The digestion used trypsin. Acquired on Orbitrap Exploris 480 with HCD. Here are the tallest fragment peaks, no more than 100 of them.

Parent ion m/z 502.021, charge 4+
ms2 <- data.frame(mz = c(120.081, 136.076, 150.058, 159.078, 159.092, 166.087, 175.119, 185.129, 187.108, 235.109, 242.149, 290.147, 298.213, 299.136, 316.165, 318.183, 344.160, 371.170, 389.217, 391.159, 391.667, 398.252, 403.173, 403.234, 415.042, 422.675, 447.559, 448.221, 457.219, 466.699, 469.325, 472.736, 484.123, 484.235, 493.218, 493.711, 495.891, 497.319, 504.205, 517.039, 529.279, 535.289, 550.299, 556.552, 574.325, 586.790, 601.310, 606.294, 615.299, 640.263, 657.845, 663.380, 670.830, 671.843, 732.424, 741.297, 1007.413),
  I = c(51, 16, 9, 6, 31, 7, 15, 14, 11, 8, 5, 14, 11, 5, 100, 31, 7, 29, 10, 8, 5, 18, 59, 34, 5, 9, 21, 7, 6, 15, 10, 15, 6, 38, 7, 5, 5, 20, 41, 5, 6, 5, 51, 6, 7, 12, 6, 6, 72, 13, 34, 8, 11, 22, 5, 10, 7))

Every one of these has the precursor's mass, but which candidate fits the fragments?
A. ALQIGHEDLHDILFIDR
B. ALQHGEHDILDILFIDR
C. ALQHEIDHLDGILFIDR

ALQHEIDHLDGILFIDR, labeled C. b and y ions matched in the spectrum: 8 for A, 8 for B and 11 for C.

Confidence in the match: confident, 99%
Fragment ions:
mz,ion
120.081,F immonium
175.119,y1
185.129,b2
290.147,y2
403.234,y3
472.736,b8^2
529.279,b9^2
550.299,y4
586.790,b10^2
606.294,b11-H2O^2
615.299,b11^2
663.380,y5
671.843,b12^2